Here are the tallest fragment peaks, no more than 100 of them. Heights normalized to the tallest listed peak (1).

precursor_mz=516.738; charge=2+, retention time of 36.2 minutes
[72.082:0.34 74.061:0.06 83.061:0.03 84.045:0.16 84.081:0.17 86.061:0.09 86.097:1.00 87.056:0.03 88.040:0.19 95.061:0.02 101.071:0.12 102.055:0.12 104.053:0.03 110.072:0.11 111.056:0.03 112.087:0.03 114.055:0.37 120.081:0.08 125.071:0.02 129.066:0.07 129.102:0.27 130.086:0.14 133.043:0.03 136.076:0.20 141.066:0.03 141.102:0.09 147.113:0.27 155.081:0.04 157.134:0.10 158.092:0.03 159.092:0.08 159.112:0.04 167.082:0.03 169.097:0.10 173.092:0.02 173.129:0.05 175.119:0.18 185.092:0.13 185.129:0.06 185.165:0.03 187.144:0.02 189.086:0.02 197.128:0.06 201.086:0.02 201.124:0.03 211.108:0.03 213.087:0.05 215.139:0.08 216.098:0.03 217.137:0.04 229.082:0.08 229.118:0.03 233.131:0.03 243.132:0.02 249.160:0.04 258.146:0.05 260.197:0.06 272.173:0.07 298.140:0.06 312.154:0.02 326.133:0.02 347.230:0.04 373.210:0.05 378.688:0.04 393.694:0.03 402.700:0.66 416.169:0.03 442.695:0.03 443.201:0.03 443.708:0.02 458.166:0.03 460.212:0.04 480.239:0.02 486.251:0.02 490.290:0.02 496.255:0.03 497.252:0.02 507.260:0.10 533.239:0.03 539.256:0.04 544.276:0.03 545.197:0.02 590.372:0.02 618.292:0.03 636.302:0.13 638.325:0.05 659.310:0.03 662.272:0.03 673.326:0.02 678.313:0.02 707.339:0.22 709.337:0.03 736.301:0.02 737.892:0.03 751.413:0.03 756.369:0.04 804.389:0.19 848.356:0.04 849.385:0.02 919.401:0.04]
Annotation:
y1 +K 147.113
y2 +I 260.197
y3 +S 347.230
y4 +C(cam) 507.260
y5 +E 636.302
y6 +A 707.339
y7 +P 804.389
y7 2+ 402.700
y8 2+ +D 460.212
b1 +(ac)-A 114.055
b2 +D 229.082
b3 +P 326.133
y1-H2O 129.102
y1-NH3 130.086
y5-H2O 618.292
y7-H2O 2+ 393.694
a1 86.061
a2 201.086
a3 298.140
internal PA-CO 141.102
internal PA 169.097
internal SI-CO 173.129
internal DP-CO 185.092
internal SI 201.124
internal DP 213.087
immonium E-H2O 84.045
immonium K-NH3 84.081
immonium L/I 86.097
immonium D 88.040
immonium E 102.055
immonium C(cam) 133.043
Peptide matches:
1) (ac)-ADPAEC(cam)SIK: 0.99
PTMs: acetylation on the N-terminus and carbamidomethylation on C6
Elemental formula: C42H69N11O17S
Theoretical neutral mass: 1031.4594 Da
Backbone bonds with an ion: 8 of 8

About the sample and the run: Species in the dataset: Homo sapiens and Mus musculus. The sample: strain: hiPSC-derived induced neurons; material: induced neurons; time: 3 weeks; extract: postsynaptic density fraction. Digestion was done with trypsin. MS2 spectra: HCD, acquired on Q Exactive.